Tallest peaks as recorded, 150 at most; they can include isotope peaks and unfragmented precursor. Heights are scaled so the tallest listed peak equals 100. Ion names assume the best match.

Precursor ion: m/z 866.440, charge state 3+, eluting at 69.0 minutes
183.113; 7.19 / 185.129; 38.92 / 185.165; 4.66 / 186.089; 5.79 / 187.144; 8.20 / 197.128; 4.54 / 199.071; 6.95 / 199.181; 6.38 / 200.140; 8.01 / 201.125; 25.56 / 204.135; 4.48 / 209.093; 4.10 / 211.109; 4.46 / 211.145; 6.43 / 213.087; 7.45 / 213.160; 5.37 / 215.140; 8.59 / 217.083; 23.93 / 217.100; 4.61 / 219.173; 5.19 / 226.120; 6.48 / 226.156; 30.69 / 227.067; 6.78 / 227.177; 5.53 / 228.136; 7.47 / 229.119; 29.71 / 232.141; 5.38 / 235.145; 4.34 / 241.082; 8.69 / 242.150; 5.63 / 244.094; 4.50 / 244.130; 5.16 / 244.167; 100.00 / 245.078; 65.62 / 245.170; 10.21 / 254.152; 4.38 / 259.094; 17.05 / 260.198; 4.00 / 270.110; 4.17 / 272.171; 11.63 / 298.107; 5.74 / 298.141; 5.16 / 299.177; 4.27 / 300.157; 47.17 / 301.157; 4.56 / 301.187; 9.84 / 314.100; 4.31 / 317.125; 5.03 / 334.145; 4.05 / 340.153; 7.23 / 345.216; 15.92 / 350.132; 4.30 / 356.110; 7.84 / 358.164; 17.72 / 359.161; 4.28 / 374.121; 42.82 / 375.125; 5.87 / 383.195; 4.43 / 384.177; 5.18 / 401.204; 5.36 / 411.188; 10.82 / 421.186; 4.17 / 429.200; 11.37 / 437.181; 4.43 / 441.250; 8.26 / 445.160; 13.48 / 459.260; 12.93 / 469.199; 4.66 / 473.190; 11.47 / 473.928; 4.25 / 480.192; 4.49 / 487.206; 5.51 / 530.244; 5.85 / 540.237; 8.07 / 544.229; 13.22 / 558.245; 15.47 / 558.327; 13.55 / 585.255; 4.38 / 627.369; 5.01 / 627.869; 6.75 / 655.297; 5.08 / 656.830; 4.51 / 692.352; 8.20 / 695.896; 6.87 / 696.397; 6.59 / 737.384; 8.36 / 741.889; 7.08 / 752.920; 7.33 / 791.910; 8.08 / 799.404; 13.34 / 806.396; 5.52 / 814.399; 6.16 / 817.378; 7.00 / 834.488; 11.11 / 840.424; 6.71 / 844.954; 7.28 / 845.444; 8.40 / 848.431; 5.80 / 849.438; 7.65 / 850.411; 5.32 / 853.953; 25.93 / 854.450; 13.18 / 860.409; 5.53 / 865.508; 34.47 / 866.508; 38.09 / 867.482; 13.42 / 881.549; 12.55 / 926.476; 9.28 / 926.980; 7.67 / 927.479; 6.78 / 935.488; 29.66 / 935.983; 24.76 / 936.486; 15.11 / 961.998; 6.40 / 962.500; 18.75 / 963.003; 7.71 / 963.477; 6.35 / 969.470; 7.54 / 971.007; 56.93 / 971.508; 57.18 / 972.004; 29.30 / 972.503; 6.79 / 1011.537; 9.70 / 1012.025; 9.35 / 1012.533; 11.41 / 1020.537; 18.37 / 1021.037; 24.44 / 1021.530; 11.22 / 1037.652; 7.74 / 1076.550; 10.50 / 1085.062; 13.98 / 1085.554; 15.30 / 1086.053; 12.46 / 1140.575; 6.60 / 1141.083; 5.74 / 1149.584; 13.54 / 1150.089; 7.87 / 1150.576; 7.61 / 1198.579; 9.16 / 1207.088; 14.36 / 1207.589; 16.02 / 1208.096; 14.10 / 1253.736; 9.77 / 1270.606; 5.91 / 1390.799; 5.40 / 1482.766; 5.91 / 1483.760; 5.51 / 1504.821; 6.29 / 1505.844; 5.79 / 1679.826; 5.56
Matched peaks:
* 185.129 = b(2)
* 185.165 = int(IV-CO)
* 199.071 = int(SE-H2O)
* 199.181 = int(LI-CO)
* 201.125 = int(LD-CO)
* 211.145 = int(PL)
* 213.160 = int(IV)
* 217.083 = int(SE)
* 226.156 = y(2)-H2O
* 227.067 = int(DE-H2O)
* 227.177 = int(LI)
* 229.119 = int(LD)
* 241.082 = int(EE-H2O)
* 244.167 = y(2)
* 245.078 = int(DE)
* 245.170 = y(2) isotope
* 259.094 = int(EE)
* 300.157 = b(3)
* 301.157 = b(3) isotope
* 317.125 = int(W(ox)N)
* 340.153 = int(LDE-H2O)
* 345.216 = y(3)
* 356.110 = int(DEE-H2O)
* 358.164 = int(LDE)
* 374.121 = int(DEE)
* 375.125 = int(DEE) isotope
* 401.204 = a(4)
* 411.188 = b(4)-H2O
* 429.200 = b(4)
* 437.181 = int(AYW(ox))
* 441.250 = y(4)-H2O
* 459.260 = y(4)
* 473.190 = int(DEEV)
* 480.192 = int(YW(ox)N)
* 487.206 = int(LDEE)
* 540.237 = b(5)-H2O
* 558.245 = b(5)
* 558.327 = y(5)
* 627.369 = y(11) 2+
* 627.869 = y(11) 2+ isotope
* 695.896 = y(12) 2+
* 696.397 = y(12) 2+ isotope
* 752.920 = y(13) 2+
* 844.954 = y(14)-H2O 2+
* 845.444 = y(14)-NH3 2+
* 853.953 = y(14) 2+
* 854.450 = y(14) 2+ isotope
* 881.549 = y(8)
* 926.476 = y(15)-H2O 2+
* 926.980 = y(15)-H2O 2+ isotope
* 927.479 = y(15)-H2O 2+ 2nd isotope
* 935.488 = y(15) 2+
* 935.983 = y(15) 2+ isotope
* 936.486 = y(15) 2+ 2nd isotope
* 961.998 = y(16)-H2O 2+
* 962.500 = y(16)-NH3 2+
* 963.003 = y(16)-NH3 2+ isotope
* 971.007 = y(16) 2+
* 971.508 = y(16) 2+ isotope
* 972.004 = y(16) 2+ 2nd isotope
* 972.503 = y(16) 2+ 3rd isotope
* 1011.537 = y(17)-H2O 2+
* 1012.025 = y(17)-NH3 2+
* 1012.533 = y(17)-NH3 2+ isotope
* 1020.537 = y(17) 2+
* 1021.037 = y(17) 2+ isotope
* 1021.530 = y(17) 2+ 2nd isotope
* 1037.652 = y(9)
* 1076.550 = y(18)-NH3 2+
* 1085.062 = y(18) 2+
* 1140.575 = y(19)-H2O 2+
* 1141.083 = y(19)-H2O 2+ isotope
* 1149.584 = y(19) 2+
* 1150.089 = y(19) 2+ isotope
* 1198.579 = y(20)-NH3 2+
* 1207.088 = y(20) 2+
* 1207.589 = y(20) 2+ isotope
* 1208.096 = y(20) 2+ 2nd isotope
* 1253.736 = y(11)
* 1504.821 = y(13)
Likeliest peptide: ALDEEVAYW(ox)NHSERPLIVNTPK
ID confidence: 0.90
Close rivals: none in contention
Calculated mass: 2596.2922 Da | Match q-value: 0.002 | Stretches of unproven order: A1-L2, S12-E13, P15-I17, P21-K22

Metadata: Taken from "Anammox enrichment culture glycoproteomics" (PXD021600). Organisms in this study: Candidatus Kuenenia stuttgartensis and Candidatus Brocadia sapporoensis. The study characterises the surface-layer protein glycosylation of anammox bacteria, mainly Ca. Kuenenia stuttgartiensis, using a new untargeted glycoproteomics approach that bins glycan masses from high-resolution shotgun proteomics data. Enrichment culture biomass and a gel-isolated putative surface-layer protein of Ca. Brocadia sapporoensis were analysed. Sample conditions: material: enrichment culture biomass. Digestion enzyme: trypsin. MS instrument: Q Exactive | fragmentation: HCD.